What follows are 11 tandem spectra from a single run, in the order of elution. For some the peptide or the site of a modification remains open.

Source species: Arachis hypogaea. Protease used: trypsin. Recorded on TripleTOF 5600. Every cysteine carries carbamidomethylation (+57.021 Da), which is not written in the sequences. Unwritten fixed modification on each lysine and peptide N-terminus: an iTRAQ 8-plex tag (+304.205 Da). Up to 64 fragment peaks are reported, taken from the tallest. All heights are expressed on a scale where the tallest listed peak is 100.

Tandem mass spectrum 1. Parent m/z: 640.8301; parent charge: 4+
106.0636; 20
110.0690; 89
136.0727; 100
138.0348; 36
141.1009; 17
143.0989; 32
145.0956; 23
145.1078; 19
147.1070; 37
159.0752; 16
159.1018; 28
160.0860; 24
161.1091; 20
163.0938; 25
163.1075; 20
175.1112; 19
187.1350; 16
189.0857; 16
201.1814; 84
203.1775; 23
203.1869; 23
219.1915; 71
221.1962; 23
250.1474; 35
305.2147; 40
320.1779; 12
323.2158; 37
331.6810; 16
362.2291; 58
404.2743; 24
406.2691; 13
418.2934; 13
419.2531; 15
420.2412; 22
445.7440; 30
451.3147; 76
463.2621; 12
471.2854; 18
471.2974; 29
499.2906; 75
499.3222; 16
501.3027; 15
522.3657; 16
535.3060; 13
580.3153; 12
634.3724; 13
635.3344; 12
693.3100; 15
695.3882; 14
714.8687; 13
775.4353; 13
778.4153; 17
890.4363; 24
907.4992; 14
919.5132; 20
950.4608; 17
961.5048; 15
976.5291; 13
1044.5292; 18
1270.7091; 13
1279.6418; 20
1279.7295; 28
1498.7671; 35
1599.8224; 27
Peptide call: GHYLN(+0.98)ATAGTCEEMIKR
Match confidence: 90%
Next best: GHYLNATAGTCEEMIKR with an M+1 precursor, 5%
The 1 Da shift has two readings: isotope or deamidation.
Mods: deamidation on N5 | Chemical formula: C95[13C]14H178N30[15N]2O34S2 | Mass error: -4.8 ppm | Matched intensity: 29% | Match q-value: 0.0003
Matched peaks (first sequence): 110.0690: imm H | 250.1474: b2 2+ | 305.2147: intact tag | 331.6810: b3 2+ | 362.2291: b1 | 445.7440: b5 2+ | 471.2974: a2 | 499.2906: b2 | 634.3724: a3 | 635.3344: y7 2+ | 775.4353: b4 | 961.5048: b6 | 1044.5292: b7-H2O | 1498.7671: y10 | 1599.8224: y11

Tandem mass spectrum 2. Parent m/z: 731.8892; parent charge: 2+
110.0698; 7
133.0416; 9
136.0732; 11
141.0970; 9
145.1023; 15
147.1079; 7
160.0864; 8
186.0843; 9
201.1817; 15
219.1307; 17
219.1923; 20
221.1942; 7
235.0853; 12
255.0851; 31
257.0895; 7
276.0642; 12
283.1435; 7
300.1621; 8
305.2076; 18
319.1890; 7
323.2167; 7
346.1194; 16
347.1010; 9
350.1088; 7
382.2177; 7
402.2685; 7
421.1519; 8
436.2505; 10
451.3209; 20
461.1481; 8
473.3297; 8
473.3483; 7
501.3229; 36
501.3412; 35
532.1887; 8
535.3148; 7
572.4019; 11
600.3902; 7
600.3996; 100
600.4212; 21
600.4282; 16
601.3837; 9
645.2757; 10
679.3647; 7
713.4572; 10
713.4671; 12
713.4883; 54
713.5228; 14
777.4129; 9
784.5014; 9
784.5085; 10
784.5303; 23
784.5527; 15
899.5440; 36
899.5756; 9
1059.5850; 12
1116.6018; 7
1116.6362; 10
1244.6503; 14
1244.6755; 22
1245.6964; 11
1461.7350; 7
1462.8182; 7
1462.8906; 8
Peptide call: PVVIADCGQLS
Match confidence: 99%
Mods: only the fixed ones | Chemical formula: C56[13C]7H107N16[15N]O20S | Mass error: -11.3 ppm | Matched intensity: 40% | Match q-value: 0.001
Matched peaks: 133.0416: imm C(cam) | 219.1307: y2 | 346.1194: int(CGQ) | 347.1010: int(ADC) | 402.2685: b1 | 461.1481: int(DCGQ) | 473.3297: a2 | 501.3412: b2 | 572.4019: a3 | 600.3996: b3 | 713.4883: b4 | 784.5303: b5 | 899.5440: b6 | 1059.5850: b7 | 1116.6018: b8 | 1244.6503: b9

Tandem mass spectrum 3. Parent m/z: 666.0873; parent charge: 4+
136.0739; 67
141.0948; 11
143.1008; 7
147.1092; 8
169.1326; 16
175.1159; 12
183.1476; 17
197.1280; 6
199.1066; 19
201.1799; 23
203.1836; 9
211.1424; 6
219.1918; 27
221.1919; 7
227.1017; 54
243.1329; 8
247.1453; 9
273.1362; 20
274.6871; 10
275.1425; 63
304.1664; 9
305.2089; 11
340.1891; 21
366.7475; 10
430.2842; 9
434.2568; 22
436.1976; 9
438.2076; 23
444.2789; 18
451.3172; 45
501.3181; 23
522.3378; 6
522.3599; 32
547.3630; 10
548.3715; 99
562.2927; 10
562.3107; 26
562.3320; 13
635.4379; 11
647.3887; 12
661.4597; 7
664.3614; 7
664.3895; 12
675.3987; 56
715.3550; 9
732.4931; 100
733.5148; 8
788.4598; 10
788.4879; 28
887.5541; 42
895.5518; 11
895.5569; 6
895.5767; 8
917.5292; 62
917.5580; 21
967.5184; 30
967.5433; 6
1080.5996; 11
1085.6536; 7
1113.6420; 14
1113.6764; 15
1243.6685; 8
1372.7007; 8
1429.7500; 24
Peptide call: YRVEN(+0.98)LYEGPLDDQYAAAIR
Match confidence: 60%
Next best: something unlisted, 40%
Matched peaks: 136.0739: imm Y | 175.1159: y1 | 430.2842: y4 | 501.3181: y5 | 664.3895: y6 | 715.3550: b9 2+ | 967.5184: b5 | 1080.5996: b6 | 1243.6685: b7 | 1372.7007: b8 | 1429.7500: b9

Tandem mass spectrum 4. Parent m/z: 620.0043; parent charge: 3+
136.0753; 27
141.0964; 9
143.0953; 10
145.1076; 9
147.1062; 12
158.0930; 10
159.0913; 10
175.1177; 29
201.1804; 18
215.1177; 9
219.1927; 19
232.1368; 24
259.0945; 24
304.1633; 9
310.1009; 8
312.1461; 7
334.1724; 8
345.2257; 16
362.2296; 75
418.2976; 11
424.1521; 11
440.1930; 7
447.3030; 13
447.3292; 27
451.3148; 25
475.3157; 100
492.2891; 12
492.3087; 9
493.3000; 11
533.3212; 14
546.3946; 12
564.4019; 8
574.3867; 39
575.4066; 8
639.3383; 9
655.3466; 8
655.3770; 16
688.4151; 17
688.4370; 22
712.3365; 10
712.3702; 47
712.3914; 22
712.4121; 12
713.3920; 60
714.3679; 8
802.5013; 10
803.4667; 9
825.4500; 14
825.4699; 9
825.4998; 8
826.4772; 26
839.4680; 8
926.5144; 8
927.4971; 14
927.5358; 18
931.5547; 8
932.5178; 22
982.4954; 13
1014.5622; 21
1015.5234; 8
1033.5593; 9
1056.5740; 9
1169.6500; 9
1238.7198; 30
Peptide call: GIVNNETLGYFIGR with an M+1 precursor
Match confidence: 85%
Next best: GIVNN(+0.98)ETLGYFIGR, 10%
The 1 Da shift has two readings: isotope or deamidation.
Mods: only the fixed ones | Chemical formula: C77[13C]7H133N22[15N]O24 | Matched intensity: 48% | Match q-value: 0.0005
Matched peaks (first sequence): 136.0753: imm Y | 158.0930: y1-NH3 | 175.1177: y1 | 215.1177: y2-NH3 | 232.1368: y2 | 334.1724: int(LGY) | 345.2257: y3 | 362.2296: b1 | 447.3292: a2 | 475.3157: b2 | 492.2891: y4 | 546.3946: a3 | 574.3867: b3 | 655.3466: y5 | 688.4370: b4 | 712.3702: y6 | 825.4699: y7 | 826.4772: y7 isotope | 926.5144: y8 | 1014.5622: b7-H2O | 1015.5234: b7-NH3

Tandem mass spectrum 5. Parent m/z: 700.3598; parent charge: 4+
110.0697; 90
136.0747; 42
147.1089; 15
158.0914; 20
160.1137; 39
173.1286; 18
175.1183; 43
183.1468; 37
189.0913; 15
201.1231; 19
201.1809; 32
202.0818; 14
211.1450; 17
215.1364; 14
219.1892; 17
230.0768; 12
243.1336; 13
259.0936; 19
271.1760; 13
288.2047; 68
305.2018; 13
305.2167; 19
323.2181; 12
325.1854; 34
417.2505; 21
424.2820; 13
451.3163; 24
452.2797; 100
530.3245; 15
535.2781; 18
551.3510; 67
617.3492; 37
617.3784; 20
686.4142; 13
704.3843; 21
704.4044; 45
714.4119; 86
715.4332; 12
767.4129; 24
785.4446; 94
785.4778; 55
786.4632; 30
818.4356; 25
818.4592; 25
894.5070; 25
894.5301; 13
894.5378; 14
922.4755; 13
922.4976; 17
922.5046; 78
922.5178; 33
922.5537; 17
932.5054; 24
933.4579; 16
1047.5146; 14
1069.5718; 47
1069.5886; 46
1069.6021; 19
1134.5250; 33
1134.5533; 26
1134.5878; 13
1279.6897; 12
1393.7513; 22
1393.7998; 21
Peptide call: FVYAHFPINASISNN(+0.98)NSSIEIR
Match confidence: 90%
Next best: FVYAHFPINASISNNN(+0.98)SSIEIR, 5%
The site of the modification is ambiguous.
Mods: deamidation on N15 | Chemical formula: C119[13C]7H192N33[15N]O38 | Mass error: -8.6 ppm | Matched intensity: 63% | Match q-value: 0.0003
Matched peaks (first sequence): 110.0697: imm H | 136.0747: imm Y | 158.0914: y1-NH3 | 173.1286: int(SI-CO) | 175.1183: y1 | 183.1468: int(PI-CO) | 201.1231: int(SI) | 202.0818: int(SN) | 211.1450: int(PI) | 215.1364: int(IE-CO) | 230.0768: int(NN(+0.98)) | 243.1336: int(IE) | 271.1760: y2-NH3 | 288.2047: y2 | 325.1854: int(PIN) | 417.2505: y3 | 424.2820: a1 | 452.2797: b1 | 530.3245: y4 | 551.3510: b2 | 686.4142: a3 | 704.3843: y6 | 714.4119: b3 | 767.4129: b11-H2O 2+ | 785.4446: b4 | 818.4356: y7 | 894.5070: a5 | 922.5046: b5 | 933.4579: y8 | 1047.5146: y9 | 1069.5718: b6 | 1134.5250: y10 | 1279.6897: b8 | 1393.7513: b9

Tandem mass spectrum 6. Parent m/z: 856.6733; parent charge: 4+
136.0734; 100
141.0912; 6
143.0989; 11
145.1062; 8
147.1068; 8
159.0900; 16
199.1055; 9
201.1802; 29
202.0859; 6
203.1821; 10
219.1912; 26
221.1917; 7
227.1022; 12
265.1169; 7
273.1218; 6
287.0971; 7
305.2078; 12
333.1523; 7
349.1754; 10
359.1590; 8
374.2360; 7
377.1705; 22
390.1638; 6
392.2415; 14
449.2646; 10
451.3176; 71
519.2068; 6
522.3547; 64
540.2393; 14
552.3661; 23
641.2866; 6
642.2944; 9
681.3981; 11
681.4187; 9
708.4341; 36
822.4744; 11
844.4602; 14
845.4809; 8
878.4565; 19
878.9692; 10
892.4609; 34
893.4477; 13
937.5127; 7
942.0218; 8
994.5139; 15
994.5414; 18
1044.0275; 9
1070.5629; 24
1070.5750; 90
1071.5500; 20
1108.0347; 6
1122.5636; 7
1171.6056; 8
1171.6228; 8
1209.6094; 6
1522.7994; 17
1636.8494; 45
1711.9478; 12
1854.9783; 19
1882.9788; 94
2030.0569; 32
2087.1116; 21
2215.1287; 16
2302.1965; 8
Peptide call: SGPYGQIFRPDNFVFGQSGAGN(+0.98)NWAK
Match confidence: 85%
Next best: SGPYGQIFRPDNFVFGQSGAGNN(+0.98)WAK, 15%
The site of the modification is ambiguous.
Mods: deamidation on N22 | Chemical formula: C142[13C]14H227N41[15N]2O44 | Mass error: -18.0 ppm | Matched intensity: 53% | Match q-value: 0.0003
Matched peaks (first sequence): 136.0734: imm Y | 159.0900: imm W | 287.0971: int(GN(+0.98)N) | 392.2415: b1 | 449.2646: b2 | 451.3176: y1 | 522.3547: y2 | 708.4341: y3 | 822.4744: y4 | 892.4609: b13 2+ | 937.5127: y5 | 994.5139: y6 | 1044.0275: b16 2+ | 1122.5636: y8 | 1209.6094: y9 | 1522.7994: b11 | 1636.8494: b12 | 1854.9783: a14 | 1882.9788: b14 | 2030.0569: b15 | 2215.1287: b17 | 2302.1965: b18

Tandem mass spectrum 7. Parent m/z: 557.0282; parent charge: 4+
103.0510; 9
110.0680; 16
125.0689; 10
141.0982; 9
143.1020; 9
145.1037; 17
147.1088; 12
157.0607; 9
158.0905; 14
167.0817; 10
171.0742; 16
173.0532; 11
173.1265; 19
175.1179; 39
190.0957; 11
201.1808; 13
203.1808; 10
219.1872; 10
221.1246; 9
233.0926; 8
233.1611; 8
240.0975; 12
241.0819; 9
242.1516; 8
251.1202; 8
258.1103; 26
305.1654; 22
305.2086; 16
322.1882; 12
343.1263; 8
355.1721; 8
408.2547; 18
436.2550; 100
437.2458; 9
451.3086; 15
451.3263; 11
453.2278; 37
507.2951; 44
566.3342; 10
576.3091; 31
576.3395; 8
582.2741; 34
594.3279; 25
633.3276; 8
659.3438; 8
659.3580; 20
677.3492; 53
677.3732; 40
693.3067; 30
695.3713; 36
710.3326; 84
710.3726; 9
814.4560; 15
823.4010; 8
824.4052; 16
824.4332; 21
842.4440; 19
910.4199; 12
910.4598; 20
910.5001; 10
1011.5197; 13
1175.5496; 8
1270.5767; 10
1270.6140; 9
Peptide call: MASTFIGN(+0.98)STSIQEMFR
Match confidence: 45%
Next best: MASTFIGNSTSIQEMFR with an M+1 precursor, 45%
The 1 Da shift has two readings: isotope or deamidation.
Matched peaks (first sequence): 158.0905: y1-NH3 | 175.1179: y1 | 240.0975: int(QE-H2O) | 242.1516: int(IQ) | 258.1103: int(QE) | 305.1654: y2-NH3 | 322.1882: y2 | 408.2547: a1 | 436.2550: b1 | 453.2278: y3 | 507.2951: b2 | 566.3342: a3 | 576.3091: b3-H2O | 582.2741: y4 | 594.3279: b3 | 693.3067: y5-NH3 | 695.3713: b4 | 710.3326: y5 | 824.4332: b5-H2O | 842.4440: b5 | 910.4598: y7 | 1270.5767: y11

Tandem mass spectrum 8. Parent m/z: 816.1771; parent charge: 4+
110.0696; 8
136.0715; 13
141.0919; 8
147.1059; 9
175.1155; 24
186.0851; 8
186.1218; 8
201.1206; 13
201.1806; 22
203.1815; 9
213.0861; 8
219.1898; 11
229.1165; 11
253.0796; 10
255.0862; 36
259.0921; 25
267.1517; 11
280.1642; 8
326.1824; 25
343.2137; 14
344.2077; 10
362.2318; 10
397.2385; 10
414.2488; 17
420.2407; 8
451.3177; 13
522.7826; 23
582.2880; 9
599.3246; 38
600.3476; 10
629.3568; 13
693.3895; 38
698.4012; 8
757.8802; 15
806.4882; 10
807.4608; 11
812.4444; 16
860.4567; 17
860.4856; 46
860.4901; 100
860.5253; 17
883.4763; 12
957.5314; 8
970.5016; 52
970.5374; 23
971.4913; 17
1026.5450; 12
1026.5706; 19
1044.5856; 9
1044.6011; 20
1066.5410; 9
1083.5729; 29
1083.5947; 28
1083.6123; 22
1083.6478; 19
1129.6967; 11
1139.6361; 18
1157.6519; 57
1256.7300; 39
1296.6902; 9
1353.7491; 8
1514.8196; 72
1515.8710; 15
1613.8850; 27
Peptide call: RANVDPSLVEEVFFGNVISANVGQAPAR with an M+1 precursor
Match confidence: 90%
Next best: RANVDPSLVEEVFFGN(+0.98)VISANVGQAPAR, 10%
The 1 Da shift has two readings: isotope or deamidation.
Mods: only the fixed ones | Chemical formula: C137[13C]7H230N41[15N]O44 | Matched intensity: 58% | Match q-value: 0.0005 | Organism: Arachis hypogaea
Matched peaks (first sequence): 175.1155: y1 | 213.0861: int(DP) | 229.1165: int(VE) | 259.0921: int(EE) | 326.1824: y3-NH3 | 343.2137: y3 | 414.2488: y4 | 522.7826: b7 2+ | 582.2880: y6-NH3 | 599.3246: y6 | 629.3568: b3-NH3 | 693.3895: b10 2+ | 698.4012: y7 | 812.4444: y8 | 860.4901: b5 | 883.4763: y9 | 957.5314: b6 | 970.5016: y10 | 1026.5706: b7-H2O | 1044.5856: b7 | 1083.5947: y11 | 1139.6361: b8-H2O | 1157.6519: b8 | 1256.7300: b9 | 1296.6902: y13 | 1353.7491: y14 | 1514.8196: b11 | 1613.8850: b12

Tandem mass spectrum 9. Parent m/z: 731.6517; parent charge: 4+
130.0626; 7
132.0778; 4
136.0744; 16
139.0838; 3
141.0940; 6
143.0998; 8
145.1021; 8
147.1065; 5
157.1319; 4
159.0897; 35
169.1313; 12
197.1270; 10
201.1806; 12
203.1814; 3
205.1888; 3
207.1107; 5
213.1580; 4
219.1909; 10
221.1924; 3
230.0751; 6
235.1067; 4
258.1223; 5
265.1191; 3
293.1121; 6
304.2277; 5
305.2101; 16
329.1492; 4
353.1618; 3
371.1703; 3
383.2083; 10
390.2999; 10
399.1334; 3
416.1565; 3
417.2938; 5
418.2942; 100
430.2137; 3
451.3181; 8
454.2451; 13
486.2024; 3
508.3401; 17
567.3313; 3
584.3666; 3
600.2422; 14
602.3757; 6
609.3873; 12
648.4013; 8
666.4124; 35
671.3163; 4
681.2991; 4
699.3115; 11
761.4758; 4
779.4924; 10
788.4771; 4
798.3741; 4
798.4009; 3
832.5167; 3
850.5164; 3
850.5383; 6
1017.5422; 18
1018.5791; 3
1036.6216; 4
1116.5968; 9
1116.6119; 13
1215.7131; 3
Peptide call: IPSWNN(+0.98)VVLAYEPVWAIGTGK
Match confidence: 65%
Next best: IPSWN(+0.98)NVVLAYEPVWAIGTGK, 35%
The site of the modification is ambiguous.
Matched peaks (first sequence): 136.0744: imm Y | 159.0897: imm W | 197.1270: int(PV) | 207.1107: int(AY-CO) | 213.1580: int(VL) | 230.0751: int(NN(+0.98)) | 235.1067: int(AY) | 258.1223: int(WA) | 265.1191: int(YE-CO) | 293.1121: int(YE) | 305.2101: intact tag | 353.1618: int(PSW-H2O) | 371.1703: int(PSW) | 383.2083: int(PVW) | 390.2999: a1 | 416.1565: int(WNN(+0.98)) | 418.2942: b1 | 451.3181: y1 | 454.2451: int(PVWA) | 508.3401: y2 | 567.3313: int(PVWAI) | 584.3666: b3-H2O | 600.2422: int(PSWNN(+0.98)) | 602.3757: b3 | 609.3873: y3 | 648.4013: y4-H2O | 666.4124: y4 | 699.3115: int(PSWNN(+0.98)V) | 761.4758: y5-H2O | 779.4924: y5 | 832.5167: y6-H2O | 850.5383: y6 | 1017.5422: b6 | 1018.5791: y7-H2O | 1036.6216: y7 | 1116.5968: b7 | 1215.7131: y9-NH3

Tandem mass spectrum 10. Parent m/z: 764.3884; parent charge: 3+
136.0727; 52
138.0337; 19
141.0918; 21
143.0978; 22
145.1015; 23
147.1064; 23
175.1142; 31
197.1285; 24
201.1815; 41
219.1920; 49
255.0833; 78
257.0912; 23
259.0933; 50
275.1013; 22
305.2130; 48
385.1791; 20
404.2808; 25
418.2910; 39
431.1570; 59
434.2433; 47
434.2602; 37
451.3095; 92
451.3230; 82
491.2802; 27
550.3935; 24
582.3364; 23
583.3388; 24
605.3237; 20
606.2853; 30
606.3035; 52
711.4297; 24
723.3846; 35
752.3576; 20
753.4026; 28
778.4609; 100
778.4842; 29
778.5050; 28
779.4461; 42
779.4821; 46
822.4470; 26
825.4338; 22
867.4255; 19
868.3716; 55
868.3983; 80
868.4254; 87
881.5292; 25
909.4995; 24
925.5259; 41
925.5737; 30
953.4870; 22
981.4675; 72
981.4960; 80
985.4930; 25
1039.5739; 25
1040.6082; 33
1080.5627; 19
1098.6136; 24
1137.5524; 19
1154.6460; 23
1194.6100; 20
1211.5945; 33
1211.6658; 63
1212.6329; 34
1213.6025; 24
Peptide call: EGN(+0.98)FDLVGNNFPVFFIR with an M+1 precursor
Match confidence: 60%
Next best: EGN(+0.98)FDLVGN(+0.98)NFPVFFIR, 25%; EGN(+0.98)FDLVGNN(+0.98)FPVFFIR, 5%
Organism: Arachis hypogaea
Matched peaks (first sequence): 305.2130: intact tag | 434.2602: b1 | 491.2802: b2 | 582.3364: y4 | 583.3388: y4 isotope | 606.3035: b3 | 778.4609: y6 | 868.3983: b5 | 925.5259: y7 | 953.4870: a6 | 981.4960: b6 | 1039.5739: y8 | 1080.5627: b7 | 1137.5524: b8

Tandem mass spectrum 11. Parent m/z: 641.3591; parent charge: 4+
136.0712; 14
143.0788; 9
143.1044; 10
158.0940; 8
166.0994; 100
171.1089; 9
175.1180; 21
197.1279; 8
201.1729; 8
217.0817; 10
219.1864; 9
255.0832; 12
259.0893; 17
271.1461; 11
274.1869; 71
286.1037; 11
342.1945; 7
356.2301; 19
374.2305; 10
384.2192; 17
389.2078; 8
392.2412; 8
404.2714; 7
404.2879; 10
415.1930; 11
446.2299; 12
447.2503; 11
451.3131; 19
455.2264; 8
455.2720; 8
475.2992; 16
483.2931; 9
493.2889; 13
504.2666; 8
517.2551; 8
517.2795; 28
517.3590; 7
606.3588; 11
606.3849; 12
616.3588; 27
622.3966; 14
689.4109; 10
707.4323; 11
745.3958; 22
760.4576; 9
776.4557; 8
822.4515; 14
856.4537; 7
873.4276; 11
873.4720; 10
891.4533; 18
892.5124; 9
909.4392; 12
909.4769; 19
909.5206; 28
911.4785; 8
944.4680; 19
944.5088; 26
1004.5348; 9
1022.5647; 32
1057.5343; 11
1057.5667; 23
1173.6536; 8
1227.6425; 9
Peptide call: STLTDSLVAAAGIIAQEVAGDVR with an M+1 precursor
Match confidence: 99%
Mods: only the fixed ones | Chemical formula: C103[13C]7H189N30[15N]O38 | Matched intensity: 35% | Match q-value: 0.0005
Matched peaks: 158.0940: y1-NH3 | 175.1180: y1 | 274.1869: y2 | 389.2078: y3 | 392.2412: b1 | 446.2299: y4 | 493.2889: b2 | 517.2795: y5 | 606.3849: b3 | 689.4109: b4-H2O | 707.4323: b4 | 745.3958: y7 | 822.4515: b5 | 873.4276: y8 | 909.4769: b6 | 944.4680: y9 | 1022.5647: b7 | 1057.5667: y10